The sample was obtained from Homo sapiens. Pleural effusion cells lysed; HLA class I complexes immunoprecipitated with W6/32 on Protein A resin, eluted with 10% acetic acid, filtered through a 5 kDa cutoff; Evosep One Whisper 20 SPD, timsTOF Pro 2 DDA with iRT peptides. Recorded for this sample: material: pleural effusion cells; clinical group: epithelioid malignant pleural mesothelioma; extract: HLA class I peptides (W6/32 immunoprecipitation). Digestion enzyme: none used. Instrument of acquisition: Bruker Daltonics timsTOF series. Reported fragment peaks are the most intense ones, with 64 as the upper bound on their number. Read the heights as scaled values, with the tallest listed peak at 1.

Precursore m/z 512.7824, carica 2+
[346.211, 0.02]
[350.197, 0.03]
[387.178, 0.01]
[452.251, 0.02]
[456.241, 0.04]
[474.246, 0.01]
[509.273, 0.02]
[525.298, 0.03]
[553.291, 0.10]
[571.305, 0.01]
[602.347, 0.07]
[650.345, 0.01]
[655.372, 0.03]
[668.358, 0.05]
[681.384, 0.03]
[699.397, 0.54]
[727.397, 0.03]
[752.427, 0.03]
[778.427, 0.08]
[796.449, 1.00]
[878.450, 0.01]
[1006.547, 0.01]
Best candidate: EVPPKETPK
Probability correct: 0.99
PTMs: none
Formula: C46H77N11O15
Theoretical neutral mass: 1023.5601 Da
Error: -9.6 ppm
Share of listed intensity explained: 89%
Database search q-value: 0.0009
Species: Homo sapiens
Stretches of unproven order: E1-V2, E6-P8
Explained peaks: y4 = 474.25 | y5 +K = 602.35 | y6 +P = 699.40 | y6²⁺ = 350.20 | y7 +P = 796.45 | b8 = 878.45 | y4-H2O = 456.24 | y6-H2O = 681.38 | y7-H2O = 778.43 | internal PPKE = 452.25 | internal PPKET = 553.29 | internal PPKETP = 650.35